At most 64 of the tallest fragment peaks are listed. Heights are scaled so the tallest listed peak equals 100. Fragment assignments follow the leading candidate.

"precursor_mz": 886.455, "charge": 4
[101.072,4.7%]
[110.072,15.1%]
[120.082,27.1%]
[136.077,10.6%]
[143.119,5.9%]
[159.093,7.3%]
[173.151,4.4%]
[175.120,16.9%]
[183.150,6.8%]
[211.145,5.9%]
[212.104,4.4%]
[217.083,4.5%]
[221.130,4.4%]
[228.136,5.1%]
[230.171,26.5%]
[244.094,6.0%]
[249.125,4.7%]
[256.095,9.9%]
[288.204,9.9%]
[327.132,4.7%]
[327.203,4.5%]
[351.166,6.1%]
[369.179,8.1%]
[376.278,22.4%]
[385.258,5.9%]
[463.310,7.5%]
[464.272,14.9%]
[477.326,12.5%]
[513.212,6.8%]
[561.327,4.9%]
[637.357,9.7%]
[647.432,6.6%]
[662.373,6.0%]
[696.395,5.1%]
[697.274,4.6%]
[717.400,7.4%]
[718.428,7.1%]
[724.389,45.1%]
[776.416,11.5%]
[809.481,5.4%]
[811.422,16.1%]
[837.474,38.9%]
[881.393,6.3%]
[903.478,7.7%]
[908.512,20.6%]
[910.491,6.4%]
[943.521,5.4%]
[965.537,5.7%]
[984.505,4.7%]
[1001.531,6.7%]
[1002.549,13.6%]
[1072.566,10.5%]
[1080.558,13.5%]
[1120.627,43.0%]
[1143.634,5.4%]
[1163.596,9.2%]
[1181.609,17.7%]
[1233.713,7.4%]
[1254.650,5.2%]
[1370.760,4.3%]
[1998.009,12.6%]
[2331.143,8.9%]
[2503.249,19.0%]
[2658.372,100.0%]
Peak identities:
| m/z | ion |
|---|---|
| 376.278 | y1 |
| 477.326 | y2 |
| 637.357 | y3 |
| 811.422 | y5 |
| 910.491 | y6 |
| 1120.627 | y8 |
| 1233.713 | y9 |
| 464.272 | b2 |
| 561.327 | b3 |
| 724.389 | b4 |
| 837.474 | b5 |
| 908.512 | b6 |
| 965.537 | b7 |
| 1080.558 | b8 |
| 1181.609 | b9 |
| 1163.596 | b9-H2O |
| 696.395 | a4 |
| 809.481 | a5 |
| 183.150 | int. LP-CO |
| 211.145 | int. LP |
| 217.083 | int. DT |
| 221.130 | int. TF-CO |
| 244.094 | int. AGD |
| 249.125 | int. TF |
| 110.072 | immonium H |
| 120.082 | immonium F |
| 136.077 | immonium Y |
| 230.171 | cleaved tag |
Match: [TMT6plex]-FSPYIAGDTFTLADC[Carbamidomethyl]AAAAHLPLVSSC[Carbamidomethyl]TK[TMT6plex]
ID confidence: 99%
Could also be: -
PTMs: a TMT 6/10/11-plex tag on the N-terminus, carbamidomethylation on C15, carbamidomethylation on C27 and a TMT 6/10/11-plex tag on K29; Elemental formula: C153[13C]8H250N36[15N]2O47S2; Calculated mass: 3541.7991 Da; Explained intensity: 53%; Backbone bonds with an ion: 15 of 28; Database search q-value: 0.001; Source protein: Glutathione S-transferase (H16_A1103, Q0KCM7); Position in protein: 140-168; Measured neutral mass: 3541.791 Da; Order not shown by the fragments: F1-S2, F10-H20, P22-L23

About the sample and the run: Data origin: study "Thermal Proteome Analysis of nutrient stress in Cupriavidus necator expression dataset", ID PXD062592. Biological source: Cupriavidus necator H16. Sample conditions: strain: H16; material: cells. Proteolytic enzyme: trypsin. MS used: Q Exactive. Where isotope peaks gave a fragment's charge, it was converted to its singly charged m/z.